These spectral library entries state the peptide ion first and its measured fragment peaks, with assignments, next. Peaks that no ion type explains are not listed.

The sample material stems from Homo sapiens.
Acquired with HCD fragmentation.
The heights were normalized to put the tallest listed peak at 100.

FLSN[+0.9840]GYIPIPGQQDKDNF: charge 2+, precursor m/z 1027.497
x=183.150 y=5 int. IP-CO
x=201.124 y=5 int. LS
x=211.144 y=4 int. IP
x=233.165 y=13 a2
x=261.160 y=10 b2
x=283.140 y=4 int. PGQ
x=336.119 y=7 int. N[+0.9840]GY
x=377.145 y=4 y3-H2O
x=395.157 y=5 y3
x=423.151 y=6 int. SN[+0.9840]GY
x=449.206 y=4 int. N[+0.9840]GYI
x=523.250 y=4 y4
x=526.226 y=8 int. PGQQD
x=638.278 y=7 y5
x=654.323 y=9 int. PGQQDK
x=655.312 y=12 a6
x=665.292 y=13 b6-H2O
x=683.303 y=12 b6
x=766.330 y=3 y6
x=768.394 y=6 a7
x=778.379 y=7 b7-H2O
x=796.386 y=7 b7
x=865.449 y=3 a8
x=893.452 y=4 b8
x=951.425 y=3 y8
x=1006.532 y=4 b9
x=1018.504 y=4 precursor-H2O++
x=1030.454 y=5 y9-H2O
x=1031.448 y=16 y9-NH3
x=1048.469 y=100 y9
x=1161.552 y=5 y10
x=1240.586 y=4 y11-H2O
x=1241.588 y=8 y11-NH3
x=1258.607 y=58 y11
x=1371.697 y=8 y12
Conf.: high